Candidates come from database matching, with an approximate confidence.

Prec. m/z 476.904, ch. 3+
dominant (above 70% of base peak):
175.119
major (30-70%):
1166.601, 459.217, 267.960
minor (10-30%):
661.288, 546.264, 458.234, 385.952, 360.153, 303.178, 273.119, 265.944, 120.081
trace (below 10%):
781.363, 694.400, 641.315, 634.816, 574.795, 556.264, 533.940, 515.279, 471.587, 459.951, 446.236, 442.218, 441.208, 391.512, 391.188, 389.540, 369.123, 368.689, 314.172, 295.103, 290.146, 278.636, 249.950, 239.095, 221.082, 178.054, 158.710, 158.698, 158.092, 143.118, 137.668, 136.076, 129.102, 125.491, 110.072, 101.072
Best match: FDHRVIDGADGAR
P(correct): 99%
Chemical formula: C60H93N21O20
Monoisotopic mass: 1427.6906 Da
Intensity explained: 47%
Bonds covered: 8 of 12
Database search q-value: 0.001
Taxon: Escherichia coli
Precursor neutral mass: 1427.690 Da
Termini: one end was not made by the enzyme
Annotation: 110.072 is imm. H, 120.081 is imm. F, 158.092 is y1-NH3, 175.119 is y1, 278.636 is b4^2, 303.178 is y3, 389.540 is y11^3, 442.218 is b7^2, 515.279 is y10^2, 546.264 is y6, 556.264 is b4, 574.795 is y11-H2O^2, 641.315 is y12^2, 661.288 is y7, 1166.601 is y11

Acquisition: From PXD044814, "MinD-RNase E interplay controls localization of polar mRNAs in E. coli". The specimen is from Escherichia coli. Sample details: strain: chi1488 (minicell-producing); material: minicells (cell poles); extract: anti-GFP pull-down of MS2-GFP-bound RNA, on-bead tryptic digest. Proteolytic enzyme: trypsin. Instrument: Q Exactive Plus. Peaks come from MaxQuant's processed lists, in which most multiply charged fragments are given as 1+.